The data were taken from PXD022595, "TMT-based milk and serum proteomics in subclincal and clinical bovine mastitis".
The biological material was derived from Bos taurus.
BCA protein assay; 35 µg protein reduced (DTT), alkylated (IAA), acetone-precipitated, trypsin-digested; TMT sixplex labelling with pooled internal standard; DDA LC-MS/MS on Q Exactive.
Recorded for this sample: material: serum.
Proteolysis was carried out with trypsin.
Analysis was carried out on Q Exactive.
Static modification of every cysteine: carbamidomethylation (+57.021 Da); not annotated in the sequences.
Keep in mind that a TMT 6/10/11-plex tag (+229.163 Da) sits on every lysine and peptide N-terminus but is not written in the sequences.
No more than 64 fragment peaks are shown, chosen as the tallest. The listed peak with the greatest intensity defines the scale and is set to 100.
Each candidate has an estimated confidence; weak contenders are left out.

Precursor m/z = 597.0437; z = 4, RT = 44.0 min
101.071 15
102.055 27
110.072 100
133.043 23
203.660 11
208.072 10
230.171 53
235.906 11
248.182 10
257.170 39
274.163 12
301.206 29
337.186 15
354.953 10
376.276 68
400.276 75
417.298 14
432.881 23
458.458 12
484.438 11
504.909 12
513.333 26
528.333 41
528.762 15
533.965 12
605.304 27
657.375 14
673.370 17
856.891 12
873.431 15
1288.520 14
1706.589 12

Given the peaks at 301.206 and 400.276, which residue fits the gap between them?
A difference of 99.070 is observed; it matches valine (V), residue mass 99.068.

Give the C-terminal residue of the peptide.
Lysine (K)

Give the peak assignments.
101.071 (immonium Q), 102.055 (immonium E), 110.072 (immonium H), 133.043 (immonium C(cam)), 230.171 (whole tag), 257.170 (y2^2), 301.206 (b1), 337.186 (y3^2), 376.276 (y1), 400.276 (b2), 432.881 (y9^3), 504.909 (y11^3), 513.333 (y2), 528.333 (b3), 605.304 (y8^2), 657.375 (b4), 673.370 (y3), 856.891 (b14^2)

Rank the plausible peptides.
{"AVQETDDTSHQEAACHK": "firm, 99%"}

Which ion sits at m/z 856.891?
m/z 856.891 = b14^2; the first 14 residues (AVQETDDTSHQEAA), charge 2+.